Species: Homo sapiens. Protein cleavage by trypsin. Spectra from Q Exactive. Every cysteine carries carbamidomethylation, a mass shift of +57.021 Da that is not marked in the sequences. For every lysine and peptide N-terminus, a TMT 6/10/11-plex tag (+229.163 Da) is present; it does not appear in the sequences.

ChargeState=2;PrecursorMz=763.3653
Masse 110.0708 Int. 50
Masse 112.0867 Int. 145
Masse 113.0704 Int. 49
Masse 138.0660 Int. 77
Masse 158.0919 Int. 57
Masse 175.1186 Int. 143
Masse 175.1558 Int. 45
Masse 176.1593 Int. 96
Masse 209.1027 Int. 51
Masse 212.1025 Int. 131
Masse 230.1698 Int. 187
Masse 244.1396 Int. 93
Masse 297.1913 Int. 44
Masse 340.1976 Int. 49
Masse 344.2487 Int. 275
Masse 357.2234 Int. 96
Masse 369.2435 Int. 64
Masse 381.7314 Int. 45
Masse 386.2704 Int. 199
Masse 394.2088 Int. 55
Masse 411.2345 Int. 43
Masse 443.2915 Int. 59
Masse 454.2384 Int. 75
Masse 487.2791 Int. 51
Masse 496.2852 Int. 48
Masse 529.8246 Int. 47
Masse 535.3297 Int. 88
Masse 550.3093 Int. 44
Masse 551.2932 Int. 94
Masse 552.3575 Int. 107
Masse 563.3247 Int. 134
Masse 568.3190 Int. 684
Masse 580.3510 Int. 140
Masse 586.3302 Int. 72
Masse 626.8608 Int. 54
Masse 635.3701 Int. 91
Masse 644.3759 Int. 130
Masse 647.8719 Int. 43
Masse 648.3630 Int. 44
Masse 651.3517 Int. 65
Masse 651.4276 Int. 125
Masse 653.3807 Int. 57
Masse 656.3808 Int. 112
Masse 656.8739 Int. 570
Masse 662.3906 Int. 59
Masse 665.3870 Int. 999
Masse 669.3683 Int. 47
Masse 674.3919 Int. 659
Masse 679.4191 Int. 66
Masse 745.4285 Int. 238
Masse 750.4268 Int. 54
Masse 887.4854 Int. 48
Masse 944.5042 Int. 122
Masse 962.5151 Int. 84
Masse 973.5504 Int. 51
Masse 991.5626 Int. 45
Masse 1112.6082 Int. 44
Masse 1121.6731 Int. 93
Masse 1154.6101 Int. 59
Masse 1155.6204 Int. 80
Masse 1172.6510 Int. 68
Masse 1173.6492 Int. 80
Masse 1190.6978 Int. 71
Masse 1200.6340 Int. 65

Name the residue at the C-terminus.
Arginine [R].

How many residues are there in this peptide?
10 amino acid residues.

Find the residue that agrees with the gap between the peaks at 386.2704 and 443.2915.
gap=57.0211; residue=glycine (G); residue mass=57.0215

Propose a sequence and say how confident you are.
RGHVT(ph)PNLS(ph)R
Confidence: almost certain, 99%

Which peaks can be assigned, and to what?
110.0708 -> imm. H | 112.0867 -> imm. R-NH3 | 158.0919 -> y1-NH3 | 175.1186 -> y1 | 230.1698 -> intact tag | 244.1396 -> y2-H3PO4 | 357.2234 -> y3-H3PO4 | 381.7314 -> b5-H3PO4(2+) | 386.2704 -> b1 | 443.2915 -> b2 | 487.2791 -> b7-H3PO4(2+) | 552.3575 -> a3 | 563.3247 -> b3-NH3 | 568.3190 -> y5-H3PO4 | 580.3510 -> b3 | 651.4276 -> a4 | 662.3906 -> b4-NH3 | 679.4191 -> b4 | 973.5504 -> b7-H3PO4

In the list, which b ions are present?
b1, b2, b3 and b4.

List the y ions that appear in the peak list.
y1.

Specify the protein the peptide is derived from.
Protein Aster-A (GRAMD1A, Q96CP6), residues 273 to 282.